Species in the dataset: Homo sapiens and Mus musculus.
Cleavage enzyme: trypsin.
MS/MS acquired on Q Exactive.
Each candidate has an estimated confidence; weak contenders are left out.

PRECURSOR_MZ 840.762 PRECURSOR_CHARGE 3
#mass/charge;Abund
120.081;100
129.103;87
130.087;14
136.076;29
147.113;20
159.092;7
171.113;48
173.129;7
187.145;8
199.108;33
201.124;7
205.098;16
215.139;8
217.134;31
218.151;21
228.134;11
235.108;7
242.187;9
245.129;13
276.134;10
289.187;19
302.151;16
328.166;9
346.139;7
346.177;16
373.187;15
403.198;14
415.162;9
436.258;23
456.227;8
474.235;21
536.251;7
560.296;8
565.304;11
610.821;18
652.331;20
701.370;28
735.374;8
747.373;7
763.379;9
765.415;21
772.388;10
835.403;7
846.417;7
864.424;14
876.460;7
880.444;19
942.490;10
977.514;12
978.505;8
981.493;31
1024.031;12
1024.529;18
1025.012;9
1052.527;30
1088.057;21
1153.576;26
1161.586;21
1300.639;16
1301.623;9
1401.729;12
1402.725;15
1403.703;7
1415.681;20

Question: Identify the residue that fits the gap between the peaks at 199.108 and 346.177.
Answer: Delta = 147.069; match: phenylalanine (F) (residue mass 147.068).

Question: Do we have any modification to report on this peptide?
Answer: The answer is no.

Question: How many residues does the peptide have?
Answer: 24 residues in total.

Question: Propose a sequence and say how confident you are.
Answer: TPFGAYGGLLKDFTATDLSEFAAK
Certainty: 99%

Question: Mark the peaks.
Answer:
ion	m/z
y1	147.113
y2	218.151
y3	289.187
y4	436.258
y5	565.304
y6	652.331
y7	765.415
y8	880.444
y9	981.493
y10	1052.527
y11	1153.576
y12	1300.639
y13	1415.681
y14²⁺	772.388
y18²⁺	942.490
y19²⁺	1024.031
y21²⁺	1088.057
y22²⁺	1161.586
b2	199.108
b3	346.177
b4	403.198
b5	474.235
b9	864.424
b10	977.514
b12²⁺	610.821
b19²⁺	978.505
y1-H2O	129.103
y1-NH3	130.087
y2-NH3	201.124
y14-H2O²⁺	763.379
y16-H2O²⁺	876.460
b3-H2O	328.166
b5-H2O	456.227
b9-H2O	846.417
a2	171.113
FG internal	205.098
PF-CO internal	217.134
GGL internal	228.134
AY internal	235.108
LK internal	242.187
PF internal	245.129
FGA internal	276.134
PFG internal	302.151
PFGA internal	373.187
PFGAY internal	536.251
imm(F)	120.081
imm(Y)	136.076
y19²⁺+i	1024.529